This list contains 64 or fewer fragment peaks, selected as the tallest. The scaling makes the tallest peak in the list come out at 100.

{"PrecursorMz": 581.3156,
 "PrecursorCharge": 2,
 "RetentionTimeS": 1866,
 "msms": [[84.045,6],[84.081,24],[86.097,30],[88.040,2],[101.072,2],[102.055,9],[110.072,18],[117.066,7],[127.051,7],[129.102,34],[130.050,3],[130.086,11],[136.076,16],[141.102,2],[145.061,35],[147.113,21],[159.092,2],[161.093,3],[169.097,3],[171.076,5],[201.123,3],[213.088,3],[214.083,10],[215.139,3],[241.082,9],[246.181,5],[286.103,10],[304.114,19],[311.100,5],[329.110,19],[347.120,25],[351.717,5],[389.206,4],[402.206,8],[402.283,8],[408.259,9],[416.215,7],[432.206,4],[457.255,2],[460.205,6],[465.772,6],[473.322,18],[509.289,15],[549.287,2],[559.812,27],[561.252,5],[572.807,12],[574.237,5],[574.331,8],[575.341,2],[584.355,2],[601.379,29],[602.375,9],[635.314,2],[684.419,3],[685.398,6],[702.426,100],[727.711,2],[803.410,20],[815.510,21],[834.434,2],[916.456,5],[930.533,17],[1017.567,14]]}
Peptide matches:
- (carb)-TSDITQARVK	very strong, 99%
Modifications: carbamylation on the N-terminus | Monoisotopic mass: 1160.6150 Da | Intensity explained: 71% | Backbone bonds with an ion: 9 of 9 | Protein's organism: Homo sapiens | Neutral mass: 1160.617 Da | Order not fixed by the main ion series: none
Fragment matches: 84.045 = imm Q-NH3; 84.081 = imm K-NH3; 86.097 = imm L/I; 88.040 = imm D; 101.072 = imm Q; 117.066 = a(1); 129.102 = y(1)-H2O; 130.086 = y(1)-NH3; 145.061 = b(1); 147.113 = y(1); 214.083 = b(2)-H2O; 215.139 = int IT; 246.181 = y(2); 329.110 = b(3)-H2O; 347.120 = b(3); 351.717 = y(6)++; 402.283 = y(3); 408.259 = y(7)++; 432.206 = a(4); 457.255 = y(8)-NH3++; 460.205 = b(4); 465.772 = y(8)++; 473.322 = y(4); 509.289 = y(9)++; 561.252 = b(5); 572.807 = precursor-NH3++; 584.355 = y(5)-NH3; 601.379 = y(5); 684.419 = y(6)-H2O; 685.398 = y(6)-NH3; 702.426 = y(6); 815.510 = y(7); 916.456 = b(8); 930.533 = y(8); 1017.567 = y(9)

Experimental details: The biological material was derived from Homo sapiens. Recorded for this sample: strain: U2OS; treatment: untreated; time: 0 h; extract: His10-SUMO-2 conjugate purification (denaturing). The peptides result from digestion with trypsin. Precursors were fragmented using HCD.